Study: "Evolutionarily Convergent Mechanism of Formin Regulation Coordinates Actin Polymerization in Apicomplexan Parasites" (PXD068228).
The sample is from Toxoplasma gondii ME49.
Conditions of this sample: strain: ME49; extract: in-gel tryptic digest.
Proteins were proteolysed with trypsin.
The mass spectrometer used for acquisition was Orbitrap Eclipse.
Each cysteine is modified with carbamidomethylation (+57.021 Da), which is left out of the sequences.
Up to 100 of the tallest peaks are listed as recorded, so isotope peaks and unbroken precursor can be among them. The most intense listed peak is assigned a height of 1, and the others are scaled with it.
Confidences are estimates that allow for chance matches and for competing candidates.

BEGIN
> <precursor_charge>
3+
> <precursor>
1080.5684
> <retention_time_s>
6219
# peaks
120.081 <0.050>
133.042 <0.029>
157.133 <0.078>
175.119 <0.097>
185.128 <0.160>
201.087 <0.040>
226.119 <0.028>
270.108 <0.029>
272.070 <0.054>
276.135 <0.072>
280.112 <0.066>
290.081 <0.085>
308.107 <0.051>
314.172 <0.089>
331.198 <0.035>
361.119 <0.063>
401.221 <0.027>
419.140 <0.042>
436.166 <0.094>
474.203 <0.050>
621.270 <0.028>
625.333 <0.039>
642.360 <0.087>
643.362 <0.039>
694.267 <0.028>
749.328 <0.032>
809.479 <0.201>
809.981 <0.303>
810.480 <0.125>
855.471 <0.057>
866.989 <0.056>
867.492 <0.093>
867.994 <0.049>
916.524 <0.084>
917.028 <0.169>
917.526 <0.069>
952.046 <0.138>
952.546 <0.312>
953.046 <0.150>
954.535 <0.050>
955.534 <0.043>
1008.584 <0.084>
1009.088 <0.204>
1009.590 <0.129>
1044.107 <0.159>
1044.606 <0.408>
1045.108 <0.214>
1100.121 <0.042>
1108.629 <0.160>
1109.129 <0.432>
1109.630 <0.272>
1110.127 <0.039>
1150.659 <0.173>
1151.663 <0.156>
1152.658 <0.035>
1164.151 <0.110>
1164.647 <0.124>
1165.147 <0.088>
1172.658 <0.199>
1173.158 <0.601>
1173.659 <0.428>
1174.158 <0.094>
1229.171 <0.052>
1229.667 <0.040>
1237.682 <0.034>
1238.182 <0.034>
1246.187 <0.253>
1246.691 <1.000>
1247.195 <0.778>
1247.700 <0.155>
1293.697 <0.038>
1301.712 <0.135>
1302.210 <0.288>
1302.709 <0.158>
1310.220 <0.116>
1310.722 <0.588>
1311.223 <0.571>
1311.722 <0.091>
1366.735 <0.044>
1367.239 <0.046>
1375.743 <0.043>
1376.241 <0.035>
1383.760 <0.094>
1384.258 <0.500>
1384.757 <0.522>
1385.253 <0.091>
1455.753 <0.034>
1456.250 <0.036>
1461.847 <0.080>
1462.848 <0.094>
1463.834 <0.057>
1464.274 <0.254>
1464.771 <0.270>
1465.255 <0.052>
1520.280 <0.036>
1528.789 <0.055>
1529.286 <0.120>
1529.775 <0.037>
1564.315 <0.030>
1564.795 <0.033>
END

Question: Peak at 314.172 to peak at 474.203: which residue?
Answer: Gap 160.031: cysteine (C) with carbamidomethylation, residue mass 160.031.

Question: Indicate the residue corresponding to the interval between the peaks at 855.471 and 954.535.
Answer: With a residue mass of 99.068, valine (V) matches the gap of 99.064.

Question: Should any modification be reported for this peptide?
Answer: None.

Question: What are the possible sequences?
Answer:
#1 LAECFQFQEALAVDRPTLPVVNVPQIER: near certain

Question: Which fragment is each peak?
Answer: 809.981 y14^2+ isotope, 1302.210 y23-NH3^2+ isotope, 1246.187 y22^2+, 809.479 y14^2+, 1172.658 y21^2+, 1150.659 y10, 917.028 y16^2+ isotope, 1108.629 y20^2+, 185.128 b2, 1044.107 y19^2+, 1302.709 y23-NH3^2+ 2nd isotope, 1151.663 y10 isotope, 952.046 y17^2+, 1301.712 y23-NH3^2+, 810.480 y14^2+ 2nd isotope, 1164.647 y21-NH3^2+ isotope, 1310.220 y23^2+, 1164.151 y21-NH3^2+, 175.119 y1, 436.166 int. CFQ, 1383.760 y24^2+, 1462.848 y13 isotope, 867.492 y15^2+ isotope, 314.172 b3, 1165.147 y21-NH3^2+ 2nd isotope, 642.360 y5, 290.081 int. EC, 916.524 y16^2+, 1008.584 y18^2+, 1461.847 y13, 157.133 a2, 276.135 int. FQ, 917.526 y16^2+ 2nd isotope, 280.112 int. CF-CO, 361.119 int. AEC, 855.471 y7, 866.989 y15^2+, 272.070 int. EC-H2O, 308.107 int. CF, 474.203 b4, 954.535 y8, 120.081 imm F, 867.994 y15^2+ 2nd isotope, 955.534 y8 isotope, 1100.121 y20-NH3^2+, 201.087 int. AE, 643.362 y5 isotope, 625.333 y5-NH3, 1152.658 y10 2nd isotope, 1237.682 y22-NH3^2+, 1238.182 y22-NH3^2+ isotope, 749.328 b6, 133.042 imm C(cam), 226.119 int. PQ, 621.270 b5

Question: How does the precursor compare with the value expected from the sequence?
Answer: Theory gives m/z 1080.5676; the error is then +0.8 ppm.

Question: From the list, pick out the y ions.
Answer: y1, y5, y7, y8, y10, y13, y14, y15, y16, y17, y18, y19, y20, y21, y22, y23 and y24.

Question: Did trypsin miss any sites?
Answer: Missed sites: 0.

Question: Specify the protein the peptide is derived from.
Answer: Formin FRM1 (FRM1, S8F5G6), residues 1112 to 1139.